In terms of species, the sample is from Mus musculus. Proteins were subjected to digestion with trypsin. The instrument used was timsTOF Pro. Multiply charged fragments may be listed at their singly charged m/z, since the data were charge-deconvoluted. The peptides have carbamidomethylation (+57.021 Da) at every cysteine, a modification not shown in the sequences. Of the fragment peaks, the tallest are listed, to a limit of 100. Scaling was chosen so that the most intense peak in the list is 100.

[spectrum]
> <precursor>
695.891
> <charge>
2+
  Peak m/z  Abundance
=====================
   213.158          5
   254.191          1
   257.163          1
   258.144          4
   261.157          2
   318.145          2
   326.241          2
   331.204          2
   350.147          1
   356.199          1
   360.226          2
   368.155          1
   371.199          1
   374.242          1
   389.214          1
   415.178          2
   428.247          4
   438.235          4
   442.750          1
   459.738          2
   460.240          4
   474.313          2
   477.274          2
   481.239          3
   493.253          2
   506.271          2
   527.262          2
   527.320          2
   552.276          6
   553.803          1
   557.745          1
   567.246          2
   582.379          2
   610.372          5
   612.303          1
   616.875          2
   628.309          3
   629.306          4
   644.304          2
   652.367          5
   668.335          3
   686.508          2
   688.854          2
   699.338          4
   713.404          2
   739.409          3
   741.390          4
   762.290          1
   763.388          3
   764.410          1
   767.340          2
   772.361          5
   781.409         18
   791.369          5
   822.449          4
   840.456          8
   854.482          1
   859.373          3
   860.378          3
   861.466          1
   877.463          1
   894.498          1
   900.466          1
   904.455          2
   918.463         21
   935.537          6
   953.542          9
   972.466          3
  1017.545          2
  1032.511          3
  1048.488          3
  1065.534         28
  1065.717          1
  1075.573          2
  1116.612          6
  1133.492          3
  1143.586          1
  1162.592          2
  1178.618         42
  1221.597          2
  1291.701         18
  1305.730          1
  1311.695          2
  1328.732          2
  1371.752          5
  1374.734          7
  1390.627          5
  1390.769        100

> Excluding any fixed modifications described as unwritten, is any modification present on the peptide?
No.

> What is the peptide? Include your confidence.
#1 VILFHETLYQK, probability 99%

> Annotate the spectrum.
438.235: y3
652.367: y5
781.409: y6
918.463: y7
459.738: y7^2
1065.534: y8
1178.618: y9
1291.701: y10
213.158: b2
326.241: b3
610.372: b5
739.409: b6
840.456: b7
953.542: b8
477.274: b8^2
1116.612: b9
258.144: y2-NH3
763.388: y6-H2O
900.466: y7-H2O
822.449: b7-H2O
935.537: b8-H2O
582.379: a5
1390.769: precursor
261.157: int(LF)
350.147: int(HET-H2O)
368.155: int(HET)
374.242: int(ILF)
481.239: int(HETL)
527.262: int(LFHE)